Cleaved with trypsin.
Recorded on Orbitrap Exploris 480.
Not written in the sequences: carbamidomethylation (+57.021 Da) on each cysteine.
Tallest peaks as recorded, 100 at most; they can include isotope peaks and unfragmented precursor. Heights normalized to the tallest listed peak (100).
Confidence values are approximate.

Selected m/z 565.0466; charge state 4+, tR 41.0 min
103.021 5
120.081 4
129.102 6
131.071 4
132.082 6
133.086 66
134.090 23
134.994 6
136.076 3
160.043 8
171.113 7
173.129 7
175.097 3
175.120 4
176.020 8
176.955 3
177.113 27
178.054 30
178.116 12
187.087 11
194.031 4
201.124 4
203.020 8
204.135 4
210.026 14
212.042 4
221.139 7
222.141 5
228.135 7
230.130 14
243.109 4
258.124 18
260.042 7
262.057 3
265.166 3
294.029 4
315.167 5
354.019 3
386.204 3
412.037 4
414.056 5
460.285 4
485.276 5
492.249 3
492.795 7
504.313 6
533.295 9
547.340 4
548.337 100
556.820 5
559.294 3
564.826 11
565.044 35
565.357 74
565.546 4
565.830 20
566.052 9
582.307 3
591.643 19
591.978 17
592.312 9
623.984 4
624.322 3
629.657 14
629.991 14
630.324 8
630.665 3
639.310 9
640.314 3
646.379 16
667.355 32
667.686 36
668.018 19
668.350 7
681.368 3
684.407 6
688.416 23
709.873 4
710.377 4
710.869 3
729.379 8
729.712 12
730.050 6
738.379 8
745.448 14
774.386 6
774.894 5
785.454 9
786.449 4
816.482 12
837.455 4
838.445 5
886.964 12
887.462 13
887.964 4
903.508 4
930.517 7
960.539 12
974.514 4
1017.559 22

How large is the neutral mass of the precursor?
Applying (m/z − 1.00728) × 4 yields 2256.157 Da.

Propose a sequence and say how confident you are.
#1 AWINPKEGCKVHVVFSTER: 0.99

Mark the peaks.
120.081 is Imm-F, 175.120 is y(1), 230.130 is a(2), 258.124 is b(2), 315.167 is int KEG, 492.249 is y(4), 559.294 is y(14)+++, 565.044 is parent++++, 582.307 is b(5), 591.643 is y(15)+++, 591.978 is y(15)+++ isotope, 592.312 is y(15)+++ 2nd isotope, 629.657 is y(16)+++, 629.991 is y(16)+++ isotope, 630.324 is y(16)+++ 2nd isotope, 639.310 is y(5), 640.314 is y(5) isotope, 667.355 is y(17)+++, 667.686 is y(17)+++ isotope, 668.018 is y(17)+++ 2nd isotope, 668.350 is y(17)+++ 3rd isotope, 681.368 is y(11)++, 709.873 is y(12)++, 710.377 is y(12)++ isotope, 729.379 is y(18)+++, 729.712 is y(18)+++ isotope, 730.050 is y(18)+++ 2nd isotope, 738.379 is y(6), 774.386 is y(13)++, 774.894 is y(13)++ isotope, 837.455 is y(7), 838.445 is y(14)++, 886.964 is y(15)++, 887.462 is y(15)++ isotope, 887.964 is y(15)++ 2nd isotope, 974.514 is y(8)

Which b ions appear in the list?
b2 and b5.

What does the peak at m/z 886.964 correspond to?
m/z 886.964, ion y(15)++, the last 15 residues (PKEGCKVHVVFSTER), charge 2+.

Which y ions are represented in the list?
y1, y4, y5, y6, y7, y8, y11, y12, y13, y14, y15, y16, y17 and y18.

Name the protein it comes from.
Retinoic acid receptor responder protein 1 (RARRES1, P49788), residues 91 to 109.